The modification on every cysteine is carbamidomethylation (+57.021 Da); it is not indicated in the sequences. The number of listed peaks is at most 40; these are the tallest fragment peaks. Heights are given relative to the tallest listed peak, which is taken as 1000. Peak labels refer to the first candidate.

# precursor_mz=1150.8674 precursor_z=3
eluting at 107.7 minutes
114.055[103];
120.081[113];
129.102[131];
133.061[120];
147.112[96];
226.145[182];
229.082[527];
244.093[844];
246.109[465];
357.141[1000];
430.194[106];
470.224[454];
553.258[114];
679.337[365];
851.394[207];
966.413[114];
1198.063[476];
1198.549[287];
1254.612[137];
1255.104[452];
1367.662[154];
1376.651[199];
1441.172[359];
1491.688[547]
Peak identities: [(147.112, "y1"), (679.337, "y6"), (851.394, "y8"), (966.413, "y9"), (1198.063, "y21^2"), (1254.612, "y22^2"), (114.055, "b1"), (229.082, "b2"), (357.141, "b3"), (470.224, "b4"), (129.102, "y1-H2O"), (553.258, "b5-H2O"), (244.093, "DQ internal"), (120.081, "immonium F")]
Suggested sequence: (+42.01)-ADQLTEDQISEFKEAFSLFDKDGDGCITTK
Reliability: 0.90
Runners-up: n/a
Mods: acetylation on the N-terminus
Chemical formula: C149H228N36O56S
Calculated monoisotopic mass: 3449.5821 Da
Precursor error: -0.5 ppm
Share of listed intensity explained: 62%
Backbone bonds with an ion: 10 of 29
Protein match: Calmodulin 1 (CaM1, A0A3Q7E957)
Organism: Solanum lycopersicum
Measured neutral mass: 3449.580 Da
Order not fixed by the main ion series: T5-Q8, S10-K21, G23-D24, G25-T29

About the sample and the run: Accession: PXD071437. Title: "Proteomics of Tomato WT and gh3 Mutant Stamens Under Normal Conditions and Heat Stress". Sample species: Solanum lycopersicum. Experimental condition: strain: Micro-Tom; material: stamens from 10 mm floral buds. Enzymatic digestion was performed using trypsin. What were the spectra measured on? Q Exactive.